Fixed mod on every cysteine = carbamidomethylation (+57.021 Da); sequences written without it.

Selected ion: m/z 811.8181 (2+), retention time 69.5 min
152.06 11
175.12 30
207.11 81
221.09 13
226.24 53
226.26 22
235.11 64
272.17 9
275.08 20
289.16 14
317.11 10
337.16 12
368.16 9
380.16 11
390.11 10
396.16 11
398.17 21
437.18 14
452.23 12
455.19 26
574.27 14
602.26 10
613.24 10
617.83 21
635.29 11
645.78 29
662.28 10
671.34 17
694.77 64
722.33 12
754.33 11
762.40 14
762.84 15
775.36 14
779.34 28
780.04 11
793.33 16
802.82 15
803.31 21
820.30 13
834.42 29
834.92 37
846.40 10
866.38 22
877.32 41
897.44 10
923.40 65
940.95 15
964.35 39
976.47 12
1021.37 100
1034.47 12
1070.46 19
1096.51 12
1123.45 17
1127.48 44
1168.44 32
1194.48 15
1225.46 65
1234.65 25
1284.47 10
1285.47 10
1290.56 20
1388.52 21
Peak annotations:
175.12,y1
289.16,y2
452.23,y3
820.30,y6
877.32,y7
964.35,y8
1021.37,y9
1168.44,y10
1225.46,y11
613.24,y11^2+
1388.52,y12
694.77,y12^2+
235.11,b2
398.17,b3
455.19,b4
602.26,b5
635.29,y5-98
722.33,y6-98
779.34,y7-98
866.38,y8-98
923.40,y9-98
1070.46,y10-98
1127.48,y11-98
1290.56,y12-98
645.78,y12-98^2+
380.16,b3-18
437.18,b4-18
207.11,a2
574.27,a5
802.82,parent-18^2+
803.31,parent-17^2+
221.09,int(YG)
368.16,int(FYG)
Top hit: SFYGFGSGSNS(ph)YNR
Probability: 95%
Alternatives: -
Elemental formula: C68H92N19O26P
Theoretical neutral mass: 1621.6199 Da
Matched intensity: 66%
Bond coverage: 10 of 13
Stretches of unproven order: S1-F2, S9-S11

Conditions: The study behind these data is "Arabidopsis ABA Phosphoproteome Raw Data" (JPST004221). Species of origin: Arabidopsis thaliana. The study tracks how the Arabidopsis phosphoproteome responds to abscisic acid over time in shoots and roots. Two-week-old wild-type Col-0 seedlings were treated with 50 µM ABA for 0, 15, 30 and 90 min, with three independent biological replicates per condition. The sample: strain: Col-0; genotype: wild type; material: shoot; treatment: abscisic acid (ABA); dose: 50 µM; time: 90 min; extract: phosphopeptide enrichment (HAMMOC). Proteolysis: trypsin. Spectra were recorded on Q Exactive using HCD fragmentation.